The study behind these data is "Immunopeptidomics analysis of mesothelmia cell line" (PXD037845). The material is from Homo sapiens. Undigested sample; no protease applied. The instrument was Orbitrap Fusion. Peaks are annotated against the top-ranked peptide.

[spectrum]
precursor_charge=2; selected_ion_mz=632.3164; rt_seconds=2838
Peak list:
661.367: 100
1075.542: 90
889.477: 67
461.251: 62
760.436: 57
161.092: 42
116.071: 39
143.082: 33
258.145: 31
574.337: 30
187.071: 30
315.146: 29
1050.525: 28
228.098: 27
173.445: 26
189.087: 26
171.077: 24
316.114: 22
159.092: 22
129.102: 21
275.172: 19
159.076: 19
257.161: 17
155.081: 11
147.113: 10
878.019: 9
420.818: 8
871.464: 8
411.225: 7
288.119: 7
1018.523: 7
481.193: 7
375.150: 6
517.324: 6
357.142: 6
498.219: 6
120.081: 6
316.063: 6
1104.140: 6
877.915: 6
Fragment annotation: 147.11: y1 +K; 275.17: y2 +Q; 461.25: y3 +W; 574.34: y4 +L; 661.37: y5 +S; 760.44: y6 +V; 889.48: y7 +E; 1018.52: y8 +E; 1075.54: y9 +G; 189.09: b2 +ST; 375.15: b4 +GE; 129.10: y1-H2O; 257.16: y2-H2O; 258.15: y2-NH3; 871.46: y7-H2O; 171.08: b2-H2O; 228.10: b3-H2O; 357.14: b4-H2O; 161.09: a2; 159.08: TG internal; 187.07: GE internal; 288.12: TGE internal; 315.15: WQ internal; 316.11: GEE internal; 159.09: W immonium
Peptide call: STGEEVSLWQK (confidence 99%)
PTMs: none
Molecular formula: C55H86N14O20
Monoisotopic mass: 1262.6143 Da
Matched intensity: 79%
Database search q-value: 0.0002
Protein: Synaptotagmin-like protein 4 (SYTL4, Q96C24)
Species: Homo sapiens
Order not fixed by the main ion series: S1-T2